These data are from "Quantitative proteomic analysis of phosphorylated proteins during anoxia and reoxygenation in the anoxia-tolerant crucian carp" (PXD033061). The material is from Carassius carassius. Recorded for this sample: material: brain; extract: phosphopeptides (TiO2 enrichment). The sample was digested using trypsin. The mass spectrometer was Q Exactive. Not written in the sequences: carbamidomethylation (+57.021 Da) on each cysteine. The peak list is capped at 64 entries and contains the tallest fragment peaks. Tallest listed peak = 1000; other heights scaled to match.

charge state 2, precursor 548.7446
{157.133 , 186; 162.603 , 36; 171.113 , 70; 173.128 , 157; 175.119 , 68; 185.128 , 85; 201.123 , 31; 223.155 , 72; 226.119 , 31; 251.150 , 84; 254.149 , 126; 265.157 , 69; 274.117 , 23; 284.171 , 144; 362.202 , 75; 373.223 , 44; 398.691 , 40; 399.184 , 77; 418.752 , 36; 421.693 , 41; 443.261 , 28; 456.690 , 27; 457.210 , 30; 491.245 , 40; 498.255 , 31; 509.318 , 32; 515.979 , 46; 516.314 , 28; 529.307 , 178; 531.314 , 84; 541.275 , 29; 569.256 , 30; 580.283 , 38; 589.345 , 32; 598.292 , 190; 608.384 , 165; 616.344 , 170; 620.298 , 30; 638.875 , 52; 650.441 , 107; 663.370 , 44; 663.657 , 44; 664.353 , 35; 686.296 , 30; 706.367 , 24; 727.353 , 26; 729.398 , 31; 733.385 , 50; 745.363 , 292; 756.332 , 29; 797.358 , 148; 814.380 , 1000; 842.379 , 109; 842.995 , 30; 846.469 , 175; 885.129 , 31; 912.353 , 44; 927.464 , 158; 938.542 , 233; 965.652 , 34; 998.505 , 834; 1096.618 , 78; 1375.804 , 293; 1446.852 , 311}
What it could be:
1. ALS(+79.97)FGQEHK - 99%
PTMs: phosphorylation on S3; Elemental formula: C45H70N13O17P; Share of listed intensity explained: 34%; Bonds covered: 5 of 8; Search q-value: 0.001; Order not shown by the fragments: A1-L2, Q6-E7, H8-K9
Explained peaks:
{157.133 , 186 a2; 162.603 , 36 n/a; 171.113 , 70 n/a; 173.128 , 157 n/a; 175.119 , 68 n/a; 185.128 , 85 b2; 201.123 , 31 n/a; 223.155 , 72 n/a; 226.119 , 31 n/a; 251.150 , 84 n/a; 254.149 , 126 b3-H3PO4; 265.157 , 69 n/a; 274.117 , 23 n/a; 284.171 , 144 y2; 362.202 , 75 n/a; 373.223 , 44 n/a; 398.691 , 40 n/a; 399.184 , 77 n/a; 418.752 , 36 n/a; 421.693 , 41 n/a; 443.261 , 28 n/a; 456.690 , 27 y7²⁺; 457.210 , 30 n/a; 491.245 , 40 n/a; 498.255 , 31 n/a; 509.318 , 32 n/a; 515.979 , 46 n/a; 516.314 , 28 n/a; 529.307 , 178 n/a; 531.314 , 84 n/a; 541.275 , 29 y4; 569.256 , 30 n/a; 580.283 , 38 y5-H2O; 589.345 , 32 n/a; 598.292 , 190 y5; 608.384 , 165 n/a; 616.344 , 170 n/a; 620.298 , 30 n/a; 638.875 , 52 n/a; 650.441 , 107 n/a; 663.370 , 44 n/a; 663.657 , 44 n/a; 664.353 , 35 n/a; 686.296 , 30 n/a; 706.367 , 24 n/a; 727.353 , 26 y6-H2O; 729.398 , 31 n/a; 733.385 , 50 n/a; 745.363 , 292 y6; 756.332 , 29 n/a; 797.358 , 148 n/a; 814.380 , 1000 y7-H3PO4; 842.379 , 109 n/a; 842.995 , 30 n/a; 846.469 , 175 n/a; 885.129 , 31 n/a; 912.353 , 44 y7; 927.464 , 158 y8-H3PO4; 938.542 , 233 n/a; 965.652 , 34 n/a; 998.505 , 834 n/a; 1096.618 , 78 n/a; 1375.804 , 293 n/a; 1446.852 , 311 n/a}